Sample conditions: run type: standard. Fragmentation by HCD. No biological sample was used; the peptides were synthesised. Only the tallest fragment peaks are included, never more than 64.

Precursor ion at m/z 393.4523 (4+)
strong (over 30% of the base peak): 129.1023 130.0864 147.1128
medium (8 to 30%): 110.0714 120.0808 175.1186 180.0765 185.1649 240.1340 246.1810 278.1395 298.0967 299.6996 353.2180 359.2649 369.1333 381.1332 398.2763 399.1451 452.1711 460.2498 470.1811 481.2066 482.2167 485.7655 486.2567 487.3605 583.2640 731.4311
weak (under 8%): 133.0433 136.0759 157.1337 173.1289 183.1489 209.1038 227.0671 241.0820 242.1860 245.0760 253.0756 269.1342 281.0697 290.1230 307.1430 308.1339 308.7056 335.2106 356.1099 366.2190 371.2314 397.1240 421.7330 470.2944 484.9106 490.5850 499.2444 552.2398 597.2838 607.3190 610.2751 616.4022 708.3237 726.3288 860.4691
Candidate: TC(cam)HALQEDEKLVK, probability 99%
Elemental formula: C66H111N19O23S | Monoisotopic mass: 1569.7821 Da | Mass error: -1.3 ppm | Explained intensity: 70% | Bond coverage: 11 of 12 | Precursor neutral mass: 1569.780 Da
Interpreted peaks:
- 147.1128: y1 +K
- 246.1810: y2 +V
- 359.2649: y3 +L
- 487.3605: y4 +K
- 616.4022: y5 +E
- 308.7056: y5^2
- 731.4311: y6 +D
- 366.2190: y6^2
- 860.4691: y7 +E
- 490.5850: y12^3
- 399.1451: b3 +TC(cam)H
- 470.1811: b4 +A
- 583.2640: b5 +L
- 129.1023: y1-18
- 130.0864: y1-17
- 299.6996: y5-18^2
- 421.7330: y7-18^2
- 485.7655: y8-18^2
- 486.2567: y8-17^2
- 381.1332: b3-18
- 452.1711: b4-18
- 209.1038: int(HA)
- 227.0671: int(ED-18)
- 242.1860: int(KL)
- 245.0760: int(ED)
- 298.0967: int(C(cam)H)
- 353.2180: int(EKL-18)
- 369.1333: int(C(cam)HA)
- 371.2314: int(EKL)
- 470.2944: int(EKLV)
- 482.2167: int(C(cam)HAL)
- 110.0714: immonium H
- 133.0433: immonium C(cam)